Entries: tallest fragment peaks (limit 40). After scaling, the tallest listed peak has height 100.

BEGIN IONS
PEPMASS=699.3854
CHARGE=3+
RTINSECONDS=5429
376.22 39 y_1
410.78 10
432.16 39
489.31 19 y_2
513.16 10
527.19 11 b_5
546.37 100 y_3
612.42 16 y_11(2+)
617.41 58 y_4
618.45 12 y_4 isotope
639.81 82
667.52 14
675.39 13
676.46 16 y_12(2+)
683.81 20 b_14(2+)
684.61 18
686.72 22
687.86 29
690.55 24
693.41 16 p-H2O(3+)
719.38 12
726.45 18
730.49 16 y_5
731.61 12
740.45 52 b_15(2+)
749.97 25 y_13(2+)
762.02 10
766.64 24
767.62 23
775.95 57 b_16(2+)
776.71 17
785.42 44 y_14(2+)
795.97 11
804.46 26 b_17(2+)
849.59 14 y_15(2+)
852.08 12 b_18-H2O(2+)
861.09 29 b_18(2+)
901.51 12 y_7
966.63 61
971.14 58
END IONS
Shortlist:
- IGDLQAFQGHGAGNLAGLK(tmt) - very strong
PTMs: a TMT 6/10/11-plex tag on K19; Formula: C90[13C]4H151N26[15N]O27; Monoisotopic mass: 2095.1377 Da; Explained intensity: 54%; Bonds covered: 11 of 18; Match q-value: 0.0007; Protein: Amino acid transporter heavy chain SLC3A2 (SLC3A2, P08195); Species: Homo sapiens; Observed mass: 2095.134 Da; Residues the ladder does not order: I1-L4, G9-A12, G13-N14

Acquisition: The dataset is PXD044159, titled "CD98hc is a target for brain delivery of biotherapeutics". The sample originates from Homo sapiens. Cleaved with trypsin. Mass spectrometer Orbitrap Fusion, fragmentation CID. Expect fragment mass errors of up to 0.5 m/z.